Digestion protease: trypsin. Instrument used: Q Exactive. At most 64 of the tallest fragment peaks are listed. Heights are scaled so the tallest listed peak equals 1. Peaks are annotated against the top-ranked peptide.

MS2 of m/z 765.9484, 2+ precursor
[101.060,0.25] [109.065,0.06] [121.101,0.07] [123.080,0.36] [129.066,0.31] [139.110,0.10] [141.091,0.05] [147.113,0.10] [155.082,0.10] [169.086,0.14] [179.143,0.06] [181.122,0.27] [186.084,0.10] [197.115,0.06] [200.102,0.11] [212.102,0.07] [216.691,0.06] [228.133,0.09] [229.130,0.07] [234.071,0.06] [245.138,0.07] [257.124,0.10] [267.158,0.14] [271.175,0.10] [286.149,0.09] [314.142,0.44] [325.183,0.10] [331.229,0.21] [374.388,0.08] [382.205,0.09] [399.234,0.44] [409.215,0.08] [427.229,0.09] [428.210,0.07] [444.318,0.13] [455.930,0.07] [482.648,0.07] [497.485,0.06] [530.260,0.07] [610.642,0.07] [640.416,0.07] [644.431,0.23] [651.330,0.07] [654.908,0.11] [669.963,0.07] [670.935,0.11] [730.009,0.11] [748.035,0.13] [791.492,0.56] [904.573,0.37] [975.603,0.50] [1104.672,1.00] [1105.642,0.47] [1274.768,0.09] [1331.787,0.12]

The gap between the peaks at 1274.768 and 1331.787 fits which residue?
Peak-to-peak difference 57.019; matches glycine (G), residue mass 57.021.

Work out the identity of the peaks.
147.113 (y1), 331.229 (y3), 444.318 (y4), 644.431 (y6), 791.492 (y7), 904.573 (y8), 1104.672 (y10), 1274.768 (y12), 1331.787 (y13), 129.066 (b2), 200.102 (b3), 257.124 (b4), 314.142 (b5), 427.229 (b6), 409.215 (b6-H2O), 229.130 (a4), 286.149 (a5), 399.234 (a6), 228.133 (int. GGI)

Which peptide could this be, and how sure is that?
#1 GAAGGIEAIFSILAIK, probability 0.99